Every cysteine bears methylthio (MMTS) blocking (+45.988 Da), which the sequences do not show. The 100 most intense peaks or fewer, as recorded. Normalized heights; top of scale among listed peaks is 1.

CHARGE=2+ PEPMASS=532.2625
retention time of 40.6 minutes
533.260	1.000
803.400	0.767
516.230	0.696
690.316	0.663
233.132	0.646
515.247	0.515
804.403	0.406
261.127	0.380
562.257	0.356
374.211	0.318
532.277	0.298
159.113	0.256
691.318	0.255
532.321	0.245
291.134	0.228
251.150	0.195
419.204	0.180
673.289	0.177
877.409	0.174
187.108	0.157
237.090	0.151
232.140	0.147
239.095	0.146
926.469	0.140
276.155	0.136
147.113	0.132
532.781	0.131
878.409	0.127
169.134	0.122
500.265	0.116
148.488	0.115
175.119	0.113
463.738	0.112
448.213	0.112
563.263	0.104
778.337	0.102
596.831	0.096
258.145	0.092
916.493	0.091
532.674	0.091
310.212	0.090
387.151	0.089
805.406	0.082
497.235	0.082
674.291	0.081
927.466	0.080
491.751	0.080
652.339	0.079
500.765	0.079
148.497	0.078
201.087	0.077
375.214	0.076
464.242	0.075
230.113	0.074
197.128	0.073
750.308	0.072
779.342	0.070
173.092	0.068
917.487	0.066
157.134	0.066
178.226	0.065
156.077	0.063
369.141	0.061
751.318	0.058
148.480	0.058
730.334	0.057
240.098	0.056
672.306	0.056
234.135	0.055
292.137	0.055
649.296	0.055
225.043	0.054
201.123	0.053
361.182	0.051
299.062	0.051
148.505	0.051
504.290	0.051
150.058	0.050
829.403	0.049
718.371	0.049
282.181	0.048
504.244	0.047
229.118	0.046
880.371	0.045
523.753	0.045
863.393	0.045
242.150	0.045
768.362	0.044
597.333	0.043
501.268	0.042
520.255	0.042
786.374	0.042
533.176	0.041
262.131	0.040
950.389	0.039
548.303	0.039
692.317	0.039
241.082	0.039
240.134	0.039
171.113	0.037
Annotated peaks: 175.119 -> y_1 | 232.140 -> y_2 | 361.182 -> y_3 | 448.213 -> y_4 | 562.257 -> y_5 | 690.316 -> y_6 | 803.400 -> y_7 | 261.127 -> b_2 | 374.211 -> b_3 | 672.306 -> y_6-H2O | 673.289 -> y_6-NH3 | 786.374 -> y_7-NH3 | 197.128 -> b_2-CH4SO | 310.212 -> b_3-CH4SO | 233.132 -> a_2 | 500.265 -> p-CH4SO++ | 523.753 -> p-NH3++ | 234.135 -> a_2 13C | 262.131 -> b_2 13C | 375.214 -> b_3 13C | 500.765 -> p-CH4SO++ 13C | 501.268 -> p-CH4SO++ 13C2 | 563.263 -> y_5 13C | 674.291 -> y_6-NH3 13C | 691.318 -> y_6 13C | 692.317 -> y_6 13C2 | 804.403 -> y_7 13C | 805.406 -> y_7 13C2
Suggested sequence: M(ox)LLQNSEGR, 0.99
PTMs: oxidation on M1
Theoretical neutral mass: 1062.5128 Da
Matched intensity: 39%
Cleavages seen: 7 of 8
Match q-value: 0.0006
Measured neutral mass: 1062.510 Da
Residues the ladder does not order: M1-L2
Probably co-isolated: SVVEEQMNK, 2+, precursor 532.26. Ions: 147.113 -> y_1 | 187.108 -> b_2 | 520.255 -> y_4 | 649.296 -> y_5 | 778.337 -> y_6 | 877.409 -> y_7

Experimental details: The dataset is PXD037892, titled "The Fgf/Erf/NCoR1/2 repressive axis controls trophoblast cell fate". Sample species: Mus musculus. The sample: strain: TSGFP trophoblast stem cell line; material: trophoblast stem cells; genotype: Tbl1x-3xFlag overexpression; treatment: PD0325901; dose: 3 µM; extract: anti-FLAG co-immunoprecipitation of nuclear extract, on-bead digest; method: Orbitrap Fusion Lumos. The proteins underwent trypsin digestion. Tandem mass spectra were obtained by HCD.